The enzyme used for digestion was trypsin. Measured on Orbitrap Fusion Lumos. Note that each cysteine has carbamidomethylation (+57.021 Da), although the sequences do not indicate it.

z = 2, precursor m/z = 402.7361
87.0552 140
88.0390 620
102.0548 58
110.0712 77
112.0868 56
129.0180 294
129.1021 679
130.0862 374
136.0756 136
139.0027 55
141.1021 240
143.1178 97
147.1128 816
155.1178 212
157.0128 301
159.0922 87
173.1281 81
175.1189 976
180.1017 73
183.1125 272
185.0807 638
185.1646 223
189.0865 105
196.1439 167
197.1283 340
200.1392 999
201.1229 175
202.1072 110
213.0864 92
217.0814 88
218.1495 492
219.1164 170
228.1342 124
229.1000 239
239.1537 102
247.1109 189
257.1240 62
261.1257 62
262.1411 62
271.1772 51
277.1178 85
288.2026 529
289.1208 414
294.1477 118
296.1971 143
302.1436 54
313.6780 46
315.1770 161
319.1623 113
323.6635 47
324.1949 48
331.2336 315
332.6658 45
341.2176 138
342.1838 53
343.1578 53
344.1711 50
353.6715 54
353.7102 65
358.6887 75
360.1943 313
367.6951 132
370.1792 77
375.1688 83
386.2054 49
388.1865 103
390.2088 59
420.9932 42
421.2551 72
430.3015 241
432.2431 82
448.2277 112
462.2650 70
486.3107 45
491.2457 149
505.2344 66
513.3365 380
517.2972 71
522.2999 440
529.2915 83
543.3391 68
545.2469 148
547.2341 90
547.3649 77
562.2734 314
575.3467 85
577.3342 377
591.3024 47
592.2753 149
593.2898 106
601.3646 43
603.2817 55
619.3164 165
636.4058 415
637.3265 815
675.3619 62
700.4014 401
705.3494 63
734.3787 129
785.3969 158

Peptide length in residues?
Peptide length = 7 residues.

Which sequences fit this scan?
NIM[Oxidation]VIAK [0.98]

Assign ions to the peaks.
87.06 -> a1 | 129.10 -> y1-H2O | 130.09 -> y1-NH3 | 147.11 -> y1 | 200.14 -> a2 | 201.12 -> y2-NH3 | 218.15 -> y2 | 228.13 -> b2 | 331.23 -> y3 | 360.19 -> int IM[Oxidation]V | 375.17 -> b3 | 430.30 -> y4 | 513.34 -> y5-CH4SO | 577.33 -> y5
Looks chimeric with: APDTFVR (2+), giving 175.12 -> y1 | 421.26 -> y3 | 522.30 -> y4 | 637.33 -> y5 | 734.38 -> y6